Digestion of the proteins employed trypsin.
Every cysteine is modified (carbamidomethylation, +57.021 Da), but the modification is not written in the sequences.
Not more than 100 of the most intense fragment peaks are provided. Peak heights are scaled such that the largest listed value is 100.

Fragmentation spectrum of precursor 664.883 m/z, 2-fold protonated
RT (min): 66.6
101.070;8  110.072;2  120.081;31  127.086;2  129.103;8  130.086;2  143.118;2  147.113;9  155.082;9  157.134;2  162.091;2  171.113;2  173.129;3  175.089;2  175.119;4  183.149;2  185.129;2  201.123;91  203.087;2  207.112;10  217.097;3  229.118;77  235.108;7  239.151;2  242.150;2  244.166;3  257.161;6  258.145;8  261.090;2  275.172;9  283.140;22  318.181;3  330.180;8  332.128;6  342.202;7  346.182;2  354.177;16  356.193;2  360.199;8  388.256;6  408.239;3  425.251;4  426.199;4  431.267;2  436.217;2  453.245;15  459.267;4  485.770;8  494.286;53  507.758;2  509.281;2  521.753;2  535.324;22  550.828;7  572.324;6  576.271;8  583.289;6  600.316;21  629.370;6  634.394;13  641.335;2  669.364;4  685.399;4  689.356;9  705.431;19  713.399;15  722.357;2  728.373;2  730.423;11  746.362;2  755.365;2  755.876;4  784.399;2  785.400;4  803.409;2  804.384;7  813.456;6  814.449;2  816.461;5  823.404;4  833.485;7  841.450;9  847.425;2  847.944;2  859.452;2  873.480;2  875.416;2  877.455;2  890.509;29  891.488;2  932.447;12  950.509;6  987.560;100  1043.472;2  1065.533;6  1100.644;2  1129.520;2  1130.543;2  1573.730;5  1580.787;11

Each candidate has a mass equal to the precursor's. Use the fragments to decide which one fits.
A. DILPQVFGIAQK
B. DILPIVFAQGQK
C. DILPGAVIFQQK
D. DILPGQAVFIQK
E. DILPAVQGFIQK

D, peptide DILPGQAVFIQK. Ion matches (b and y): 10 for A, 9 for B, 10 for C, 14 for D and 11 for E.

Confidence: very high, 99%
Fragment matches:
- 101.070: Q immonium
- 120.081: F immonium
- 127.086: internal-PG-CO
- 129.103: y1-H2O
- 130.086: y1-NH3
- 143.118: internal-AV-CO
- 147.113: y1
- 155.082: internal-PG
- 171.113: internal-AV
- 201.123: a2
- 229.118: b2
- 242.150: internal-IQ
- 257.161: y2-H2O
- 258.145: y2-NH3
- 275.172: y2
- 283.140: internal-PGQ
- 318.181: internal-AVF
- 342.202: b3
- 354.177: internal-PGQA
- 356.193: internal-GQAV
- 388.256: y3
- 431.267: internal-AVFI
- 453.245: internal-PGQAV
- 485.770: y9-NH3++
- 494.286: y9++
- 535.324: y4
- 550.828: y10++
- 600.316: internal-PGQAVF
- 634.394: y5
- 705.431: y6
- 816.461: y7-NH3
- 833.485: y7
- 873.480: y8-NH3
- 890.509: y8
- 987.560: y9
- 1100.644: y10
Apparently also in the isolation window: FSLAMEAIDHM[+15.9949]TGLLGNR/3 at m/z 664.66, with y1 175.119, b2 235.108, y3 346.182, y4 459.267, y6 629.370, y7 730.423, y8 877.455